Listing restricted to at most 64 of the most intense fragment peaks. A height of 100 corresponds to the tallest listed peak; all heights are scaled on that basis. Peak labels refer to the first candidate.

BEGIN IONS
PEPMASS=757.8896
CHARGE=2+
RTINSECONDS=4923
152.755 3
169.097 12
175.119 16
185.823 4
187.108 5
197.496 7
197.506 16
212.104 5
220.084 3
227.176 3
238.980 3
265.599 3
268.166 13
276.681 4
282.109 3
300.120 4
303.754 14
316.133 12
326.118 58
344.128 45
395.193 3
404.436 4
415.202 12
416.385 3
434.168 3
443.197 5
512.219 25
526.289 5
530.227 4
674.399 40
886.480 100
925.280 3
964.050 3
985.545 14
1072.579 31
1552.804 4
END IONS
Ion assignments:
175.119,y1 +R
674.399,y5
886.480,y7 +PD
985.545,y8 +V
1072.579,y9 +S
344.128,b3 +C(+39.99)TV
443.197,b4 +V
530.227,b5 +S
326.118,b3-H2O
512.219,b5-H2O
316.133,a3
415.202,a4
169.097,internal-VS-H2O
187.108,internal-VS
227.176,internal-LL
282.109,internal-PDS-H2O
300.120,internal-PDS
526.289,internal-PDSLL
Peptide call: C(+39.99)TVVSVPDSLLWR
Posterior probability: 0.70
Could also be: something else (0.30)
Precursor neutral mass: 1513.765 Da

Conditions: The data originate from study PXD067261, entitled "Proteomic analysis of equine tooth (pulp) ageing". Biological source: Equus caballus. Experimental condition: material: dental pulp of cheek tooth; extract: guanidine hydrochloride extract. Digested with trypsin. The measurements were made on Q Exactive HF.